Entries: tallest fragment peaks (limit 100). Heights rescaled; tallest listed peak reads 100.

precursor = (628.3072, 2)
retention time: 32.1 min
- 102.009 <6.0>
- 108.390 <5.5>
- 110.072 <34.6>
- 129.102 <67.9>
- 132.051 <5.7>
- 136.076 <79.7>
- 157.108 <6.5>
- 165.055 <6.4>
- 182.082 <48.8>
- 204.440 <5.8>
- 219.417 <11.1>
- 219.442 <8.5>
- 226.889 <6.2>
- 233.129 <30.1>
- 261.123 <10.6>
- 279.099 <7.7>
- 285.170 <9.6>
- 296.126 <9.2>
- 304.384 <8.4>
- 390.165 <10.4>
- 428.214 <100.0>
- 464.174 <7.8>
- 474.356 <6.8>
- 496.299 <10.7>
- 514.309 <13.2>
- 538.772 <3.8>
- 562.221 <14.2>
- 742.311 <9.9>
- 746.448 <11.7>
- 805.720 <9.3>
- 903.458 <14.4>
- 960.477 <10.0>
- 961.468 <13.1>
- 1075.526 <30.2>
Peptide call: RQKTPYEGNY (99%)
Formula: C55H82N16O18
Share of listed intensity explained: 37%
Bonds covered: 5 of 9
Protein: Zinc finger protein 484 (ZNF484, Q5JVG2)
Annotated peaks: y1 = 182.082, y2 = 296.126, y6 = 742.311, b2 = 285.170, b4 = 514.309, b7 = 903.458, b8 = 960.477, y2-NH3 = 279.099, y4-H2O = 464.174, b4-H2O = 496.299, internal-PYE = 390.165, imm. Y = 136.076

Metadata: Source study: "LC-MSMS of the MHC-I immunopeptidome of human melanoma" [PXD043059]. Sample species: Homo sapiens. Recorded for this sample: extract: MHC class I immunoprecipitated peptides. The peptides under study were measured in the absence of a protease digestion step. Instrument for these spectra: orbitrap.